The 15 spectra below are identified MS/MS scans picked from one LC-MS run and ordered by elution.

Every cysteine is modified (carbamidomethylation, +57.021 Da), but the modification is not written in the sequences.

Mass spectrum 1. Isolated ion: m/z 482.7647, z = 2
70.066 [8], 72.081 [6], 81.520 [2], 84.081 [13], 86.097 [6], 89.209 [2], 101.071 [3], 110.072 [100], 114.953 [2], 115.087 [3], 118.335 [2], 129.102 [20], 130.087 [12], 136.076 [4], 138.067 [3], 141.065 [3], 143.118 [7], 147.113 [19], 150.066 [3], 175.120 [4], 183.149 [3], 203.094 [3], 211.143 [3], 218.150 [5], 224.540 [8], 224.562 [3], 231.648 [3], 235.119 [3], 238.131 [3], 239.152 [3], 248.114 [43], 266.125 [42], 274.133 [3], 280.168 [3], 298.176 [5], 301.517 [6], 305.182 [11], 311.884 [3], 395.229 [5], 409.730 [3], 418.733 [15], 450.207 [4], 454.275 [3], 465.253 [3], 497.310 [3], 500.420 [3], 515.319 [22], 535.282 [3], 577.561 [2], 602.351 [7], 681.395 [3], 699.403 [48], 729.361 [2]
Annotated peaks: 147.11 = y1 +K, 218.15 = y2 +A, 305.18 = y3 +S, 515.32 = y5 +PL, 602.35 = y6 +S, 699.40 = y7 +P, 418.73 = y8^2+ +H, 266.13 = b3 +GAH, 450.21 = b5 +PS, 274.13 = b6^2+ +P, 129.10 = y1-18, 130.09 = y1-17, 497.31 = y5-18, 681.40 = y7-18, 409.73 = y8-18^2+, 248.11 = b3-18, 729.36 = b8-18, 101.07 = a2, 238.13 = a3, 183.15 = internal PL-28, 211.14 = internal PL, 235.12 = internal HP, 298.18 = internal SPL, 395.23 = internal PSPL, 70.07 = imm. P, 84.08 = imm. K-17, 86.10 = imm. L/I, 110.07 = imm. H
Possible identities:
* GAHPSPLSAK: 99%
Modified residues: none

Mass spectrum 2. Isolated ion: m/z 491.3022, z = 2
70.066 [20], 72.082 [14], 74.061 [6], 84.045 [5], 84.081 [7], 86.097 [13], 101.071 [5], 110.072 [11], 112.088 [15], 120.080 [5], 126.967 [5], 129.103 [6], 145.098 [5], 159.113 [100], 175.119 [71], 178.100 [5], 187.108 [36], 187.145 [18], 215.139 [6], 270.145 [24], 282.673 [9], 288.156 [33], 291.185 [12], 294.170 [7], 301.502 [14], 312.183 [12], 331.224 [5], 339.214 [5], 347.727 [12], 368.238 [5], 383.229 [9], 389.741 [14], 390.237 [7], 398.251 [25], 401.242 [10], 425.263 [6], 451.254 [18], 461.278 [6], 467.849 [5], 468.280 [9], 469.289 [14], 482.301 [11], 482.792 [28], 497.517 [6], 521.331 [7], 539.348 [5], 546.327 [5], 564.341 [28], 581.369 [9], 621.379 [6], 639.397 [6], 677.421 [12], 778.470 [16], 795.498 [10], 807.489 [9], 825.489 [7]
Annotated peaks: 175.12 = y1 +R, 331.22 = y2 +R, 468.28 = y3 +H, 581.37 = y4 +I, 291.19 = y4^2+, 347.73 = y5^2+ +I, 795.50 = y6 +T, 398.25 = y6^2+, 187.11 = b2 +SV, 288.16 = b3 +T, 401.24 = b4 +I, 807.49 = b7 +IHR, 451.25 = y3-17, 564.34 = y4-17, 282.67 = y4-17^2+, 677.42 = y5-17, 339.21 = y5-17^2+, 778.47 = y6-17, 389.74 = y6-17^2+, 270.15 = b3-18, 383.23 = b4-18, 159.11 = a2, 482.30 = prec-18^2+, 482.79 = prec-17^2+, 187.15 = internal TI-28, 215.14 = internal TI, 294.17 = internal HR, 72.08 = imm. V, 74.06 = imm. T, 86.10 = imm. L/I, 110.07 = imm. H, 112.09 = imm. R-17
Possible identities:
* SVTIIHRR: 99%
Modified residues: none

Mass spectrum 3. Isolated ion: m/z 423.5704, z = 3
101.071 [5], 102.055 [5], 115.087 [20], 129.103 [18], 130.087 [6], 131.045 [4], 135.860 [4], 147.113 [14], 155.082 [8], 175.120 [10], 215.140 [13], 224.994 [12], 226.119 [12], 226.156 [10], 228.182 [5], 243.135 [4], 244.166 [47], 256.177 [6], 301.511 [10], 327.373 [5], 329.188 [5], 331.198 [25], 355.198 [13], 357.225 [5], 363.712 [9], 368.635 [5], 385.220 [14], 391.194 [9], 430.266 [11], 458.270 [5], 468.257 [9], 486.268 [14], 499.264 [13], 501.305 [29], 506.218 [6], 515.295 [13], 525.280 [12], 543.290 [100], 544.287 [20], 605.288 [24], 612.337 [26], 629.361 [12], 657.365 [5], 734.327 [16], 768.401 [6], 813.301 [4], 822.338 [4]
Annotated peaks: 147.11 = y1 +K, 244.17 = y2 +P, 331.20 = y3 +S, 430.27 = y4 +V, 501.31 = y5 +A, 629.36 = y6 +Q, 363.71 = y7^2+ +P, 256.18 = b2 +RV, 385.22 = b3 +E, 486.27 = b4 +T, 543.29 = b5 +G, 768.40 = b7 +PQ, 129.10 = y1-18, 130.09 = y1-17, 226.16 = y2-18, 612.34 = y6-17, 355.20 = y7-17^2+, 468.26 = b4-18, 525.28 = b5-18, 228.18 = a2, 357.23 = a3, 458.27 = a4, 515.30 = a5, 155.08 = internal GP, 226.12 = internal PQ, 101.07 = imm. Q, 102.06 = imm. E
Possible identities:
* RVETGPQAVSPK: 99%
Modified residues: none

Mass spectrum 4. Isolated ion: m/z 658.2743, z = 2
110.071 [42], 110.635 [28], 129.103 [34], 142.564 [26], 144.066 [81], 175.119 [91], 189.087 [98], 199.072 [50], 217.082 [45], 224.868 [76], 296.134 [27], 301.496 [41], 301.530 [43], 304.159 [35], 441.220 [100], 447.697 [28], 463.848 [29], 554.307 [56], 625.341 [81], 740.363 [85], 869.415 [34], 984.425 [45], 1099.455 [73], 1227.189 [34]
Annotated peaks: 175.12 = y1 +R, 304.16 = y2 +E, 441.22 = y3 +H, 554.31 = y4 +L, 625.34 = y5 +A, 740.36 = y6 +D, 869.42 = y7 +E, 984.43 = y8 +D, 1099.46 = y9 +D, 217.08 = b2 +DT, 199.07 = b2-18, 189.09 = a2, 110.07 = imm. H
Possible identities:
* DTDDEDALHER: 99%
Modified residues: none

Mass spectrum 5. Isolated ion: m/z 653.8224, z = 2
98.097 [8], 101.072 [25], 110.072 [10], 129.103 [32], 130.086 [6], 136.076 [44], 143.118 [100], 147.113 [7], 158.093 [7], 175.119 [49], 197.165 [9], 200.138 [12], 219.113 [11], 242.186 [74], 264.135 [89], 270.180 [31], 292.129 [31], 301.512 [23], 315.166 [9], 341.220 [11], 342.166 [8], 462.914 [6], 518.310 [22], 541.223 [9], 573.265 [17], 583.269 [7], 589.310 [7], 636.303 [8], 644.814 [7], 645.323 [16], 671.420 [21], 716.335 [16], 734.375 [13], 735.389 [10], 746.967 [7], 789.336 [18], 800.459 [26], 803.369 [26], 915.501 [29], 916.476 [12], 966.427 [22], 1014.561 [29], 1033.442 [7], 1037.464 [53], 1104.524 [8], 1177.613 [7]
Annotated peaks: 175.12 = y1 +R, 518.31 = y4 +PFV, 734.38 = y6 +SE, 573.27 = b5, 789.34 = b7 +SE, 1033.44 = b9 +PF, 158.09 = y1-17, 644.81 = prec-18^2+
Possible identities:
* RTAEDSEPFVR: 90%
Modified residues: none

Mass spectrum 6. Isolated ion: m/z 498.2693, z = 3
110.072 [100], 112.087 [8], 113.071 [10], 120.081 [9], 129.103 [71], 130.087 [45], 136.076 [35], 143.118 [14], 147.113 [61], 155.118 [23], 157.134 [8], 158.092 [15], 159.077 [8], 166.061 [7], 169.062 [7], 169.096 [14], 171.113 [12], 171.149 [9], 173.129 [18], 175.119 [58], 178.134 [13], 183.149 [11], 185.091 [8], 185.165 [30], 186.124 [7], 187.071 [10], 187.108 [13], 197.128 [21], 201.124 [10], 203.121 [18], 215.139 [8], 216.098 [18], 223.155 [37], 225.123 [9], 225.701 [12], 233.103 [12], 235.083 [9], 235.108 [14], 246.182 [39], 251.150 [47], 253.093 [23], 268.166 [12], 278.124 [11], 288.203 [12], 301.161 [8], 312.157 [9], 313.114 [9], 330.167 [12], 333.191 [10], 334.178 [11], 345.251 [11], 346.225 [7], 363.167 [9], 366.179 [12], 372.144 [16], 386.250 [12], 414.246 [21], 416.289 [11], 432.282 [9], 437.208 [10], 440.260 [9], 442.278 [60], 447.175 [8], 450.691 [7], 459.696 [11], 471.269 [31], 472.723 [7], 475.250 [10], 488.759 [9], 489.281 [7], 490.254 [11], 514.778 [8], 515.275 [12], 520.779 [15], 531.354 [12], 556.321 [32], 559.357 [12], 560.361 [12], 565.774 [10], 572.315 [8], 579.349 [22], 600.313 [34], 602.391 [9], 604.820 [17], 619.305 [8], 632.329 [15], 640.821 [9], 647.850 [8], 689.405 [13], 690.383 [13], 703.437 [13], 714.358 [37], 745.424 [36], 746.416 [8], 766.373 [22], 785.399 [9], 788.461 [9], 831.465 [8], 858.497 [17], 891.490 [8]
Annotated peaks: 147.11 = y1 +K, 246.18 = y2 +V, 345.25 = y3 +V, 173.13 = y3^2+, 432.28 = y4 +S, 531.35 = y5 +V, 602.39 = y6 +A, 703.44 = y7 +T, 891.49 = y9 +GM, 514.78 = y10^2+ +H, 640.82 = y12^2+ +HD, 330.17 = b6^2+, 129.10 = y1-18, 130.09 = y1-17, 437.21 = b8-18^2+, 472.72 = b9-18^2+, 565.77 = b11-18^2+, 185.17 = a2, 366.18 = internal LHD, 447.18 = internal HDHG, 110.07 = imm. H
Possible identities:
* VLHDHGMTAVSVVK: 99%
Modified residues: none

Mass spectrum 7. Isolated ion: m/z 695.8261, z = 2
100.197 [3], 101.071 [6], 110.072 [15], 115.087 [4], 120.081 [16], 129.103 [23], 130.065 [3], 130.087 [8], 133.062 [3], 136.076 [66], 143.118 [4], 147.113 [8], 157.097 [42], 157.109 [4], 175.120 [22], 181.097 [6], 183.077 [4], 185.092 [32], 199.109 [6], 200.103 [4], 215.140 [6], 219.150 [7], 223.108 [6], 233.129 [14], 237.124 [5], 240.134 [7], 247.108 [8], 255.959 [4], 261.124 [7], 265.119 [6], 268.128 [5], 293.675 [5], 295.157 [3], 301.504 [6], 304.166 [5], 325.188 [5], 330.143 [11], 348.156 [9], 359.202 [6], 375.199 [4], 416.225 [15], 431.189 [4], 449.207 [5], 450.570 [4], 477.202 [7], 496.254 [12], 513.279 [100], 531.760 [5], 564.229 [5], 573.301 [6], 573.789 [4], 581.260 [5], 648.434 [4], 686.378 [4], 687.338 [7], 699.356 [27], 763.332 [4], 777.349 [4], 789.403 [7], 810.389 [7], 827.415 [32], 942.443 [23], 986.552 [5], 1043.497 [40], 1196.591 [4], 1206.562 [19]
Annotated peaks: 175.12 = y1 +R, 359.20 = y3 +PS, 416.23 = y4 +G, 513.28 = y5 +P, 699.36 = y6 +W, 827.42 = y7 +Q, 942.44 = y8 +D, 1043.50 = y9 +T, 1206.56 = y10 +Y, 185.09 = b2 +SP, 348.16 = b3 +Y, 449.21 = b4 +T, 564.23 = b5 +D, 157.11 = y1-18, 496.25 = y5-17, 810.39 = y7-17, 330.14 = b3-18, 431.19 = b4-18, 157.10 = a2, 233.13 = internal PY-28, 237.12 = internal YT-28, 247.11 = internal YT-18, 261.12 = internal PY, 265.12 = internal YT, 101.07 = imm. Q, 136.08 = imm. Y
Possible identities:
* SPYTDQWPGPSR: 99%
Modified residues: none

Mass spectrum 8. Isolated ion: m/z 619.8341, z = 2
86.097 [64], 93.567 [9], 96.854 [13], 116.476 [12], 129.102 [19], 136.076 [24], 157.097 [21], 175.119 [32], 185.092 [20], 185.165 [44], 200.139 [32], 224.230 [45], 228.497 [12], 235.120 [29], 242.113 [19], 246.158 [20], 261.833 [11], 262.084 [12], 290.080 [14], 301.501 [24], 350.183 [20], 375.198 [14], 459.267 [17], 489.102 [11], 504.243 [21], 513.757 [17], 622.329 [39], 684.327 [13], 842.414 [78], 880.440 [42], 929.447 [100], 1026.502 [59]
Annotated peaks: 175.12 = y1 +R, 459.27 = y4 +GNL, 622.33 = y5 +Y, 842.41 = y7 +GY, 929.45 = y8 +S, 1026.50 = y9 +P, 513.76 = y9^2+, 185.17 = a2, 157.10 = internal PS-28, 185.09 = internal PS, 242.11 = internal PSG, 86.10 = imm. L/I, 136.08 = imm. Y
Possible identities:
* IVPSGYYGNLR: 99%
Modified residues: none

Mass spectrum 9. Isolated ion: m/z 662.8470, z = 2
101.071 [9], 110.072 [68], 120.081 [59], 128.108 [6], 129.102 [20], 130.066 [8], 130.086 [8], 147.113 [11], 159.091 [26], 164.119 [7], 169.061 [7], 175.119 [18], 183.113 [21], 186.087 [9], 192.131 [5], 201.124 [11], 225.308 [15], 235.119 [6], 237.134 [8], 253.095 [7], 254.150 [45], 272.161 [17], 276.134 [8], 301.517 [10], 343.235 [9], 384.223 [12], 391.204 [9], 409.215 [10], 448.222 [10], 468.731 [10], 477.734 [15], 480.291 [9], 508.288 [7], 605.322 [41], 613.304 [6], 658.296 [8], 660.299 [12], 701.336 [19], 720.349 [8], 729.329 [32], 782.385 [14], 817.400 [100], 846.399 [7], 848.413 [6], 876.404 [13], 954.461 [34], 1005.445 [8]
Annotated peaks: 175.12 = y1 +R, 605.32 = y4 +WML, 720.35 = y5 +D, 817.40 = y6 +P, 954.46 = y7 +H, 477.73 = y7^2+, 201.12 = b2 +VT, 272.16 = b3 +A, 508.29 = b5 +VH, 468.73 = y7-18^2+, 183.11 = b2-18, 254.15 = b3-18, 480.29 = a5, 235.12 = internal HP, 237.13 = internal VH, 110.07 = imm. H, 159.09 = imm. W
Possible identities:
* VTAVHPDWMLR: 99%
Modified residues: none

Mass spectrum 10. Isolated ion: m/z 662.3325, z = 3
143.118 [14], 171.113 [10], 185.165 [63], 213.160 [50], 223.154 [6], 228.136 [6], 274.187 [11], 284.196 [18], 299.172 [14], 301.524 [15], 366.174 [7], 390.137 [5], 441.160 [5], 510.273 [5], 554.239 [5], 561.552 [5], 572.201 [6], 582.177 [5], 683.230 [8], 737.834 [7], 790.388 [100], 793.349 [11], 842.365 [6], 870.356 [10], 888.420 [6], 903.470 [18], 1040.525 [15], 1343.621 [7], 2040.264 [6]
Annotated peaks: 790.39 = y7, 903.47 = y8 +L, 1040.53 = y9 +H, 1343.62 = y12 +GMD, 737.83 = y13^2+ +M, 213.16 = b2 +IV, 284.20 = b3 +A, 793.35 = y14-17^2+, 185.17 = a2, 143.12 = internal VA-28, 171.11 = internal VA, 228.14 = internal VQ, 299.17 = internal AVQ
Possible identities:
* IVAVQMGMDHLPGCTVTR: 90%
Modified residues: only the fixed ones

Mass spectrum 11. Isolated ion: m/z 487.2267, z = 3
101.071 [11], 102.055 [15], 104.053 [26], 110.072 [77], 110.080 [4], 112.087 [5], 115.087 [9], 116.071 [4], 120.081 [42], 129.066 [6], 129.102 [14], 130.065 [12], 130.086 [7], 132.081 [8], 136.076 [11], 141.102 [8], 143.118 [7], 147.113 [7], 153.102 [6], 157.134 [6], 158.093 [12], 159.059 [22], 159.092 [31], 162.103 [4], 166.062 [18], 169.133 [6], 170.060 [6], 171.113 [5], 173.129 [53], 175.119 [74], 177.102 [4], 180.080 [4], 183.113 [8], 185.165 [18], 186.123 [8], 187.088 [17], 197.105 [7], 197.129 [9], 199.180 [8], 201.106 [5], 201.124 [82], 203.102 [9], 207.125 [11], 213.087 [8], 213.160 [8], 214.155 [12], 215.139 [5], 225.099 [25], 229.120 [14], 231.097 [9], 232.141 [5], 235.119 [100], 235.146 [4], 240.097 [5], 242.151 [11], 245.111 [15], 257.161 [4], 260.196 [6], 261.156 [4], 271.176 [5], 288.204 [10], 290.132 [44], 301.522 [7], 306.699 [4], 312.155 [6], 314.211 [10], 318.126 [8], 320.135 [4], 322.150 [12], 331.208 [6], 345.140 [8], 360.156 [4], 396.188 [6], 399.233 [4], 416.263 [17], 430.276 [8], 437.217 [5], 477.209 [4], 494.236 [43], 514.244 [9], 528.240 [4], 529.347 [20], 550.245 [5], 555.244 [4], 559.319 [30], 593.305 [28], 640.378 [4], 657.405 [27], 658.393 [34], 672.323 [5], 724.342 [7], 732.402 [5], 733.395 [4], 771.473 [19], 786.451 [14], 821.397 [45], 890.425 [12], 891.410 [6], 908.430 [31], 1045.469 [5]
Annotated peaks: 175.12 = y1 +R, 437.22 = y3 +FD, 494.24 = y4 +G, 593.31 = y5 +V, 724.34 = y6 +M, 821.40 = y7 +P, 908.43 = y8 +S, 318.13 = b2 +MW, 320.14 = b5^2+ +PHS, 158.09 = y1-17, 477.21 = y4-17, 890.43 = y8-18, 891.41 = y8-17, 514.24 = y9-18^2+, 290.13 = a2, 322.15 = internal PHS, 550.25 = internal PHSPM, 104.05 = imm. M, 110.07 = imm. H, 112.09 = imm. R-17, 120.08 = imm. F, 159.09 = imm. W
Possible identities:
* MWPHSPMVGFDR: 99%
Modified residues: none
Probably co-isolated: DLTENVEQLQIR, charge 3, m/z 486.59; its peaks: 229.12 = b2, 288.20 = y2, 416.26 = y3, 529.35 = y4, 657.41 = y5, 672.32 = b6, 786.45 = y6

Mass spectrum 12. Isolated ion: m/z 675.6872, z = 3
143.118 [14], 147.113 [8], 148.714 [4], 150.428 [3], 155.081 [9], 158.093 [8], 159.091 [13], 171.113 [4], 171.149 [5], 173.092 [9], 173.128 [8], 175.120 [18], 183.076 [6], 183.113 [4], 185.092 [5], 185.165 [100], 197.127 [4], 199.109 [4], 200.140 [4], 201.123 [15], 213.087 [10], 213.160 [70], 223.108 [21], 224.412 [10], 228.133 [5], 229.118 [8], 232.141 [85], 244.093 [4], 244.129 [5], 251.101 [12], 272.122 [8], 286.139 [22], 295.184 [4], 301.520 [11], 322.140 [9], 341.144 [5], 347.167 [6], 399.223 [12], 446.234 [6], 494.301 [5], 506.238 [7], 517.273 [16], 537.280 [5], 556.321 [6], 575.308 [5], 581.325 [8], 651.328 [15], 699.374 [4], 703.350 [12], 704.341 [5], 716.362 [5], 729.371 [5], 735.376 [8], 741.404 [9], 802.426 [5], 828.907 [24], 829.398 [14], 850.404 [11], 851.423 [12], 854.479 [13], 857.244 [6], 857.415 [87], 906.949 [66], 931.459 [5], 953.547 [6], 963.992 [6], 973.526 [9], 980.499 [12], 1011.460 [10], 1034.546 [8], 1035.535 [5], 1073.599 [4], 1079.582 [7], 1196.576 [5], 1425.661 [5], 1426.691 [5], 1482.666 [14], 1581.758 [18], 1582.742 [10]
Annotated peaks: 175.12 = y1 +R, 232.14 = y2 +G, 347.17 = y3 +D, 446.23 = y4 +V, 517.27 = y5 +A, 703.35 = y6 +W, 802.43 = y7 +V, 931.46 = y8 +E, 651.33 = y11^2+ +VRD, 828.91 = y14^2+ +PEE, 857.42 = y15^2+ +G, 906.95 = y16^2+ +V, 213.16 = b2 +VL, 158.09 = y1-17, 185.17 = a2, 143.12 = internal AV-28, 155.08 = internal GP, 171.11 = internal AV, 201.12 = internal EV-28, 229.12 = internal EV, 272.12 = internal VDG, 286.14 = internal AVD, 159.09 = imm. W
Possible identities:
* VLVGPEEVRDEVWAVDGR: 99%
Modified residues: none

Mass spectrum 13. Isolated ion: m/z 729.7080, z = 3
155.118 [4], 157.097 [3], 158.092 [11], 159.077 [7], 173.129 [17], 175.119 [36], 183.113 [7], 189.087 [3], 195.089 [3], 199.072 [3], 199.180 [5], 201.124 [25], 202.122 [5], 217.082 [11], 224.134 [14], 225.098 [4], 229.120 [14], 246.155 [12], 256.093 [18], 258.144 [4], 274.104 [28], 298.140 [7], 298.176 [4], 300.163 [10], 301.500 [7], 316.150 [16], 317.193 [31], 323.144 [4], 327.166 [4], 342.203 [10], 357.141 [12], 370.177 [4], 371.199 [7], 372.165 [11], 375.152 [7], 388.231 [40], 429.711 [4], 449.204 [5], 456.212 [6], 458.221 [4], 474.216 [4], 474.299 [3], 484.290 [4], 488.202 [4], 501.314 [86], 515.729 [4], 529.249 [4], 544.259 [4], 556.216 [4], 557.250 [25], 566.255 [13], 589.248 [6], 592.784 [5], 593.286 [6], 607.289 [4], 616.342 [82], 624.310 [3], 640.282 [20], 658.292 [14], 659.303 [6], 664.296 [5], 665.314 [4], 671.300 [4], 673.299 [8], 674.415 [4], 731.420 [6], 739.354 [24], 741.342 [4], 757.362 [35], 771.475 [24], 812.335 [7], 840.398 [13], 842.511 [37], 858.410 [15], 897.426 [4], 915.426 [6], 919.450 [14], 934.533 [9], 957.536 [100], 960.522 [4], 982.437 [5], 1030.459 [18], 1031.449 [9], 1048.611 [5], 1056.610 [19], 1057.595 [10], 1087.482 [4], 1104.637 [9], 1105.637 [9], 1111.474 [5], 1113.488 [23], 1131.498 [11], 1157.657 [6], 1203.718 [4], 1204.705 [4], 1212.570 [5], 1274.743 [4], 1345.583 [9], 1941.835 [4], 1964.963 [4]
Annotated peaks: 175.12 = y1 +R, 246.16 = y2 +A, 317.19 = y3 +A, 388.23 = y4 +A, 501.31 = y5 +L, 616.34 = y6 +D, 842.51 = y8 +LL, 957.54 = y9 +D, 1056.61 = y10 +V, 1157.66 = y11 +T, 372.17 = b3 +YAH, 557.25 = b6 +GGA, 658.29 = b7 +T, 757.36 = b8 +V, 858.41 = b9 +T, 429.71 = b9^2+, 915.43 = b10 +G, 458.22 = b10^2+, 1030.46 = b11 +D, 515.73 = b11^2+, 1131.50 = b12 +T, 566.26 = b12^2+, 1345.58 = b14 +VD, 673.30 = b14^2+, 158.09 = y1-17, 300.16 = y3-17, 371.20 = y4-17, 484.29 = y5-17, 640.28 = b7-18, 739.35 = b8-18, 370.18 = b8-18^2+, 840.40 = b9-18, 897.43 = b10-18, 1113.49 = b12-18, 1212.57 = b13-18, 664.30 = b14-18^2+, 529.25 = a6, 159.08 = internal TG, 173.13 = internal TV-28, 183.11 = internal TV-18, 189.09 = internal DT-28, 195.09 = internal HG, 199.07 = internal DT-18, 201.12 = internal TV, 217.08 = internal DT, 229.12 = internal DL, 256.09 = internal TGD-18, 258.14 = internal VTG, 274.10 = internal TGD, 298.14 = internal DTV-18, 316.15 = internal DTV, 323.14 = internal AHGG, 342.20 = internal DLL, 375.15 = internal TGDT
Possible identities:
* YAHGGATVTGDTVDLLDLAAAR: 99%
Modified residues: none
Probably co-isolated: SHEMAQQVAVGLYPSLLVSR, charge 3, m/z 729.05; its peaks: 225.10 = b2, 556.22 = b5, 674.42 = y6, 771.48 = y7, 812.34 = b7, 934.53 = y8, 982.44 = b9, 1104.64 = y10, 1274.74 = y12

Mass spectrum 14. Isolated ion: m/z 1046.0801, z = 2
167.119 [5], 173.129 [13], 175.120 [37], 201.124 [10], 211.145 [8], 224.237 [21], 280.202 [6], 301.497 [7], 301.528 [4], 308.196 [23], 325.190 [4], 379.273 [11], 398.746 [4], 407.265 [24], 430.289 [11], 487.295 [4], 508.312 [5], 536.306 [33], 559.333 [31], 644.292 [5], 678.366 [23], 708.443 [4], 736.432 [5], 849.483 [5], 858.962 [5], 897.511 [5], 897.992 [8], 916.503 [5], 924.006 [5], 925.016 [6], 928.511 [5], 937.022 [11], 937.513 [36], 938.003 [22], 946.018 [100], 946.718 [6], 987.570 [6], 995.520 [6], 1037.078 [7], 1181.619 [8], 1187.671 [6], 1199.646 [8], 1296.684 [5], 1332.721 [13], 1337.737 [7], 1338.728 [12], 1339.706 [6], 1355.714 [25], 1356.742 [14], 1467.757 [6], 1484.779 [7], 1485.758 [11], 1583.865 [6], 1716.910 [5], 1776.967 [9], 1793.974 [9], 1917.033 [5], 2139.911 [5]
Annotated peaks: 175.12 = y1 +R, 430.29 = y3 +VR, 559.33 = y4 +E, 987.57 = y8, 1355.71 = y12, 678.37 = y12^2+, 1484.78 = y13 +E, 1583.87 = y14 +V, 1793.97 = y16 +PL, 946.02 = y17^2+ +P, 201.12 = b2 +SL, 508.31 = b5 +PPL, 736.43 = b7 +VE, 1917.03 = b18, 1337.74 = y12-18, 1467.76 = y13-17, 1776.97 = y16-17, 937.02 = y17-18^2+, 937.51 = y17-17^2+, 1199.65 = b12-18, 173.13 = a2, 1037.08 = prec-18^2+, 211.15 = internal LP, 308.20 = internal LPP, 407.27 = internal PPLV, 536.31 = internal PPLVE
Possible identities:
* SLPPLVEPAAELTVDEVRR: 99%
Modified residues: none

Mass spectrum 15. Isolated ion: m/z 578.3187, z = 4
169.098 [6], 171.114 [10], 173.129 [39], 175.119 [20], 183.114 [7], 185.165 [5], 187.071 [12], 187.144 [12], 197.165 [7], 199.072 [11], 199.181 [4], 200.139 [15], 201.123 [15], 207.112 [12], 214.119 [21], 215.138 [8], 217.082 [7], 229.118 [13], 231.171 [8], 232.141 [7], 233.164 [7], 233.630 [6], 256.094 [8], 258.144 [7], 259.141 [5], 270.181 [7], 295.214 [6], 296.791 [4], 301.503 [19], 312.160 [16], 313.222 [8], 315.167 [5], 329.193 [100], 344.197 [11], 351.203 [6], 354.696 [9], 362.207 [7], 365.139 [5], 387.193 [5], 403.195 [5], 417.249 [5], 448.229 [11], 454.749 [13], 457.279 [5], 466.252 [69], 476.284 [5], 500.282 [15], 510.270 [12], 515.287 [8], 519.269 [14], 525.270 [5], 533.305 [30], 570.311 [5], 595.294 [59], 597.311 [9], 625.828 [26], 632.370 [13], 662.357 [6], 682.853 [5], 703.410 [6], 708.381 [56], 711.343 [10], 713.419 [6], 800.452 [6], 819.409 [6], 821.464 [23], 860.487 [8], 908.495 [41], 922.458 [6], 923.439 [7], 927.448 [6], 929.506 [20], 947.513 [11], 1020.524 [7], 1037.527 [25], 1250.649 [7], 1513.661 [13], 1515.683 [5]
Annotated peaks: 175.12 = y1 +R, 232.14 = y2 +G, 329.19 = y3 +P, 466.25 = y4 +H, 233.63 = y4^2+, 595.29 = y5 +E, 708.38 = y6 +I, 354.70 = y6^2+, 821.46 = y7 +L, 908.50 = y8 +S, 454.75 = y8^2+, 519.27 = y9^2+ +E, 1250.65 = y12 +GGV, 625.83 = y12^2+, 200.14 = b2 +AK, 313.22 = b3 +L, 860.49 = b8, 947.51 = b9 +S, 510.27 = y9-18^2+, 183.11 = b2-17, 295.21 = b3-18, 929.51 = b9-18, 171.11 = internal LG, 173.13 = internal SL-28, 187.07 = internal GE, 187.14 = internal TL-28, 199.07 = internal ES-18, 201.12 = internal SL, 214.12 = internal GGV, 215.14 = internal TL, 217.08 = internal ES, 229.12 = internal VE, 258.14 = internal SLG, 315.17 = internal SLGG, 344.20 = internal LFT-18, 362.21 = internal LFT
Possible identities:
* AKLFTLGESLGGVESLIEHPGR: 99%
Modified residues: none

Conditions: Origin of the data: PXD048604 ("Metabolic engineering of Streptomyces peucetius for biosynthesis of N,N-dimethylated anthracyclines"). The sample analysed here came from Streptomyces peucetius subsp. caesius. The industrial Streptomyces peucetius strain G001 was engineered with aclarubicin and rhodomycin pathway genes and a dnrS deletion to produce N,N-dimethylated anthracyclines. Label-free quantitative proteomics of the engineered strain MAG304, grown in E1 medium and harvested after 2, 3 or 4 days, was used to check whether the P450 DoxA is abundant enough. Protease used: trypsin. Which instrument and fragmentation? Q Exactive HF and HCD.